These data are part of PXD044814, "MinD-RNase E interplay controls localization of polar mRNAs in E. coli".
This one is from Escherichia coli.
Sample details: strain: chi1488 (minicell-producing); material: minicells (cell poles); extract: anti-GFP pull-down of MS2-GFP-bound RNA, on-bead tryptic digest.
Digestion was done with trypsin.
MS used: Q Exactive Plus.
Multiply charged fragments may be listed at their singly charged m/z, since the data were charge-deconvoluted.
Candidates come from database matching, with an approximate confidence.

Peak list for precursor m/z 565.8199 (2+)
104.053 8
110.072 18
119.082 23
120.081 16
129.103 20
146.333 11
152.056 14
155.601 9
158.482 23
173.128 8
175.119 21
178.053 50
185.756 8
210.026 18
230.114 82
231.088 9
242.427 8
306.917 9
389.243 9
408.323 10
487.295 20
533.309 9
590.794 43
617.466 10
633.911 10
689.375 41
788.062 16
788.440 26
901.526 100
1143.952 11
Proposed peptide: TQIVNWLTR
Estimated confidence: very strong, 99%
Mods: none | Matched intensity: 41% | Cleavages seen: 4 of 8 | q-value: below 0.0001 | Source protein: PEP-dependent dihydroxyacetone kinase, ADP-binding subunit DhaL (dhaL, P76014) | Residues: 6-14
Matched peaks:
y1 175.119
y5 689.375
y6 788.440
y7 901.526
b2 230.114